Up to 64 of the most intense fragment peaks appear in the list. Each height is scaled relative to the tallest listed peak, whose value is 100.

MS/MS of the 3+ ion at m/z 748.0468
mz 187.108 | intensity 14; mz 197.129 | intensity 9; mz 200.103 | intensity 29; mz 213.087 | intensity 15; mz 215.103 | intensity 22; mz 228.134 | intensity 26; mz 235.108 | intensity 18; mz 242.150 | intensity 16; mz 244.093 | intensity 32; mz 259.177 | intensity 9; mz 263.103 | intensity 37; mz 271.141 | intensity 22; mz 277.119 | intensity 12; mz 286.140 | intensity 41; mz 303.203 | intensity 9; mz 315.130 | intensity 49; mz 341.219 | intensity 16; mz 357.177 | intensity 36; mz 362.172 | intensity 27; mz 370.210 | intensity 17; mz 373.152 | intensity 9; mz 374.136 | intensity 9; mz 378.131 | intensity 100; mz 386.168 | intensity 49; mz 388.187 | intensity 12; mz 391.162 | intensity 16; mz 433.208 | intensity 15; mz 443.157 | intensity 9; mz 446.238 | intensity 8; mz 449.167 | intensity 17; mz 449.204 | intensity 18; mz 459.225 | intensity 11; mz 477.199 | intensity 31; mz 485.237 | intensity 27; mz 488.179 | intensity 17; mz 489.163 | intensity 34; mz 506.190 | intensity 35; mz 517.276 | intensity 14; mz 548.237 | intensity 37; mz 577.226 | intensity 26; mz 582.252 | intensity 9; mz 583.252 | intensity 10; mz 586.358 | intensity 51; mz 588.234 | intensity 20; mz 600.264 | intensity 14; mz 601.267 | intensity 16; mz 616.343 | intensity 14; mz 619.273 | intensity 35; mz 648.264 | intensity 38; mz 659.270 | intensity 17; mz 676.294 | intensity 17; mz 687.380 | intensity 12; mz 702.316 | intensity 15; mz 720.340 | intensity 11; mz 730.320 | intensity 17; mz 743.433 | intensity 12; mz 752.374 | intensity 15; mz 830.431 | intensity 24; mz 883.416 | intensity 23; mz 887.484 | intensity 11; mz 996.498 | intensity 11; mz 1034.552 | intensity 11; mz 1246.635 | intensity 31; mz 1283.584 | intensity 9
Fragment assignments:
b2+ +DV	215.103
b3+ +A	286.140
b4+ +A	357.177
b5+ +Q	485.237
b6+ +D	600.264
b6-H2O+	582.252
a2+	187.108
First choice: DVAAQDFINAYASFLQRQGK
Estimated probability: 0.90
Not ruled out: none in contention
Chemical formula: C100H152N28O31
Theoretical neutral mass: 2241.1178 Da
Intensity explained: 12%
Cleavages seen: 5 of 19
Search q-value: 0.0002
Observed mass: 2241.119 Da

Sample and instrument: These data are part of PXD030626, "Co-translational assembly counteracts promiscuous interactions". Organism of origin: Saccharomyces cerevisiae. The proteins underwent trypsin digestion. Spectra were acquired on Orbitrap Fusion Lumos. Charge deconvolution was applied to those fragments whose charge was readable.